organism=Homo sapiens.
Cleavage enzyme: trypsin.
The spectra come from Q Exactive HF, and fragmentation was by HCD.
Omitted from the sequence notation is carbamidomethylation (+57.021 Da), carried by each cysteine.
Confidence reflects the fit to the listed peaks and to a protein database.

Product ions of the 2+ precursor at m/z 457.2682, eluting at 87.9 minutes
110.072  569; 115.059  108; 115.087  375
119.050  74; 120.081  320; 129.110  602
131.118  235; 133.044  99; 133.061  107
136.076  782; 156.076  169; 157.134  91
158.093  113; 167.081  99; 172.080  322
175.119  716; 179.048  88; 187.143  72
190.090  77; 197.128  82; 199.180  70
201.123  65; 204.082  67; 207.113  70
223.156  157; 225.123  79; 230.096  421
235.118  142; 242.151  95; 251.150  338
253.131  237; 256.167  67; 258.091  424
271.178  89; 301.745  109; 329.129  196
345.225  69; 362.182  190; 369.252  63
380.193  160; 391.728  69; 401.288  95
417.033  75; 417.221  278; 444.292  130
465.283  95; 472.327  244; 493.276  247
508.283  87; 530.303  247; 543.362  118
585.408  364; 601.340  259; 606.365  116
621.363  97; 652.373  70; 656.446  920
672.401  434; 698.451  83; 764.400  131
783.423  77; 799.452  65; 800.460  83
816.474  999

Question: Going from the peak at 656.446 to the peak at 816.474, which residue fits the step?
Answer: The peaks are 160.028 apart, matching cysteine (C) with carbamidomethylation with residue mass 160.031.

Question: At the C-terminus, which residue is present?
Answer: R, that is, arginine.

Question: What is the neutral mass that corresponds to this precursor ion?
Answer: With 1.00728 as the proton mass, (m/z − 1.00728) × 2 = 912.522 Da.

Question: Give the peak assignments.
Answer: 175.12: y1 +R | 401.29: y3 +LL | 472.33: y4 +A | 585.41: y5 +L | 656.45: y6 +A | 816.47: y7 +C | 258.09: b2 +PC | 329.13: b3 +A | 158.09: y1-17 | 271.18: y2-17 | 799.45: y7-17 | 230.10: a2 | 256.17: ALA internal | 369.25: ALAL internal | 133.04: Imm-C(cam)

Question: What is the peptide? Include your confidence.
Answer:
1. PCALALLR, probability 0.99